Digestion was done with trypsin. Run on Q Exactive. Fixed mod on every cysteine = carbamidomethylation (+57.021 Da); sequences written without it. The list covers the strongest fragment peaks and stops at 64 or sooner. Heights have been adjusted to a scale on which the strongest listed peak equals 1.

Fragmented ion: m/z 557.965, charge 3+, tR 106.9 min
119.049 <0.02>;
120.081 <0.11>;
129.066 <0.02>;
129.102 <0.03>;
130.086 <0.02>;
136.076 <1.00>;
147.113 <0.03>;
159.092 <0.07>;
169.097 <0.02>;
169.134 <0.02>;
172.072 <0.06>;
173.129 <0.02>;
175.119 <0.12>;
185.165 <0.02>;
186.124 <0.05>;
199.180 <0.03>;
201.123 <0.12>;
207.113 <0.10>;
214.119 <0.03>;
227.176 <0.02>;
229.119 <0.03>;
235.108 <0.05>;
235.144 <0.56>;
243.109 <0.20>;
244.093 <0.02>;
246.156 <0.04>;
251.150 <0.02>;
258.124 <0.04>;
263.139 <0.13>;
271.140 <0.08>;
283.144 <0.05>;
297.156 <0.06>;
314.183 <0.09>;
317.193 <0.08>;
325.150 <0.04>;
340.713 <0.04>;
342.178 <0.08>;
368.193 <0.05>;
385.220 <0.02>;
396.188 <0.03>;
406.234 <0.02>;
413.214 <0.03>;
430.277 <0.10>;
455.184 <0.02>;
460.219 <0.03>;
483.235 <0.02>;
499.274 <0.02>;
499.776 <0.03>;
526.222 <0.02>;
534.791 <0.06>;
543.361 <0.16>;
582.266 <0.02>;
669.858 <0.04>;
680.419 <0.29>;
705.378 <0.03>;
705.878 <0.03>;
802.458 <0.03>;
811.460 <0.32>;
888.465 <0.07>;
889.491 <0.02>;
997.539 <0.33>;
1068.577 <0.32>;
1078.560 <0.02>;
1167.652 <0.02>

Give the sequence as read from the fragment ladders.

Precursor (3+) at m/z 557.965: neutral mass 1670.873 Da.

Here is the y series, read from the C-terminus and starting from water plus a proton (19.018):
y1 175.119: +156.101 = R
y2 246.156: +71.037 = A
y3 317.193: +71.037 = A
y4 430.277: +113.084 = L/I
y5 543.361: +113.084 = L/I
y6 680.419: +137.058 = H
y7 811.460: +131.041 = M
y8 997.539: +186.079 = W
y9 1068.577: +71.038 = A
y10 1167.652: +99.075 = V
End of the y ladder to MH+: 504.23 = a gap, not read here

These steps get as far as [gap 504.23]VAWMHLLAAR, leaving the gaps open. L = Leu or Ile.

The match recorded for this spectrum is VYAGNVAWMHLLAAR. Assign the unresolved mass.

504.23: VYAGN, 504.233 by calculation
Peptide mass: 1670.872 Da (calculated).

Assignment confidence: 99%
Fragment assignments: 129.066 (int. AG) | 136.076 (immonium Y) | 159.092 (immonium W) | 172.072 (int. GN) | 175.119 (y1) | 186.124 (int. NV-CO) | 199.180 (int. LL-CO) | 207.113 (int. YA-CO) | 214.119 (int. NV) | 227.176 (int. LL) | 235.108 (int. YA) | 235.144 (a2) | 243.109 (int. AGN) | 246.156 (y2) | 251.150 (int. HL) | 258.124 (int. AW) | 263.139 (b2) | 271.140 (int. GNV) | 317.193 (y3) | 340.713 (y6 2+) | 342.178 (int. AGNV) | 406.234 (y7 2+) | 430.277 (y4) | 455.184 (int. WMH) | 499.274 (y8 2+) | 526.222 (int. AWMH) | 534.791 (y9 2+) | 543.361 (y5) | 669.858 (y12 2+) | 680.419 (y6) | 705.378 (y13 2+) | 705.878 (y13 2+ iso1) | 811.460 (y7) | 997.539 (y8) | 1068.577 (y9) | 1167.652 (y10)